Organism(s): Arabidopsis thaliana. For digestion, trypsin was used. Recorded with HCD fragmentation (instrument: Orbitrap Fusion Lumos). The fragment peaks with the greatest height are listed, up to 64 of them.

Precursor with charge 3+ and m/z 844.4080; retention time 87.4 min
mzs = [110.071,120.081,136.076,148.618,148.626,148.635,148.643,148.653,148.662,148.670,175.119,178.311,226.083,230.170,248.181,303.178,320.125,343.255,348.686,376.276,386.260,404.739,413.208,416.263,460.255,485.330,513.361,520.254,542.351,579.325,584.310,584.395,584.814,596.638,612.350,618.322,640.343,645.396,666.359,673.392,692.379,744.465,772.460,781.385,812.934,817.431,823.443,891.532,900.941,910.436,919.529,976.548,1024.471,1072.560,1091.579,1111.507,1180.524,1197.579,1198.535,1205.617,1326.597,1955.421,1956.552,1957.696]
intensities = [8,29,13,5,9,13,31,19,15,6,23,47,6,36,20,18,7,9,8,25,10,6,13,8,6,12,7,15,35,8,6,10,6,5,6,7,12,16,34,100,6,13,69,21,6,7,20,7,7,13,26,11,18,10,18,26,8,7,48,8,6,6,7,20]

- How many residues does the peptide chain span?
  The peptide is 21 residues long.

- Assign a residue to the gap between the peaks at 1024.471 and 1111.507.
  Gap of 87.036 observed, consistent with residue mass 87.032 for serine (S).

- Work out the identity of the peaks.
  175.119 -> y1 +R, 303.178 -> y2 +Q, 416.263 -> y3 +I, 579.325 -> y4 +Y, 666.359 -> y5 +S, 781.385 -> y6 +D, 910.436 -> y7 +E, 1024.471 -> y8 +N, 1111.507 -> y9 +S, 1198.535 -> y10 +S, 1326.597 -> y11 +Q, 386.260 -> b2 +[+229.1629]-GV, 485.330 -> b3 +V, 542.351 -> b4 +G, 673.392 -> b5 +M, 772.460 -> b6 +V, 919.529 -> b7 +F, 976.548 -> b8 +G, 1091.579 -> b9 +D, 1205.617 -> b10 +N, 1180.524 -> y10-18, 645.396 -> a5, 744.465 -> a6, 891.532 -> a7, 320.125 -> internal-FGD, 120.081 -> Imm-F, 136.076 -> Imm-Y, 230.170 -> intact tag

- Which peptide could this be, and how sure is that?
  [+229.1629]-GVVGMVFGDNQSSNEDSYIQR [high]

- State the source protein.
  Golgin candidate 6 (GC6, B0F9L4), residues 9 to 29 (shared; other genes: 2).